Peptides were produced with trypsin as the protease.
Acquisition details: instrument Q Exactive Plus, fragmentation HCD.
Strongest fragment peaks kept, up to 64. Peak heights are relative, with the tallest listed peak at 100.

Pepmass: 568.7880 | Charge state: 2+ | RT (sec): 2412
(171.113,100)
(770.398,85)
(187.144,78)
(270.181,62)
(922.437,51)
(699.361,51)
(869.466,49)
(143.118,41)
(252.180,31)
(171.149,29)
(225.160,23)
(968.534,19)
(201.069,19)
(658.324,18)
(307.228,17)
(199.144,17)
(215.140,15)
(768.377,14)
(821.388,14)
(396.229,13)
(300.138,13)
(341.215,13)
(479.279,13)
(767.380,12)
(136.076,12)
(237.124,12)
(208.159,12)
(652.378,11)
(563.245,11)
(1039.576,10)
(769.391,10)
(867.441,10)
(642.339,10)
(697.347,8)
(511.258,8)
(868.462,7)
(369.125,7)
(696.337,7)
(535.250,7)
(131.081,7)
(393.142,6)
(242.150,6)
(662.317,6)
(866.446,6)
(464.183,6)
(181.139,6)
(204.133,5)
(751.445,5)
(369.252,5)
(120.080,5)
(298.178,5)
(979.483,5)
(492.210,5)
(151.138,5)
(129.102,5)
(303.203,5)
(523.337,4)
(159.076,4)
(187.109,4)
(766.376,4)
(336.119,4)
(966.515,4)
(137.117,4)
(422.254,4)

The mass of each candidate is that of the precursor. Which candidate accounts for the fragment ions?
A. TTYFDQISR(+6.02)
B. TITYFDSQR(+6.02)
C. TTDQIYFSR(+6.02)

The answer is B. How many b and y ions match? 1 for A, 7 for B and 1 for C.

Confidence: firm, 99%
Marked peaks:
181.139,y1 +R(+6.02)
396.229,y3 +SQ
511.258,y4 +D
658.324,y5 +F
821.388,y6 +Y
922.437,y7 +T
215.140,b2 +TI
298.178,b3-H2O
187.144,a2
120.080,immonium F
136.076,immonium Y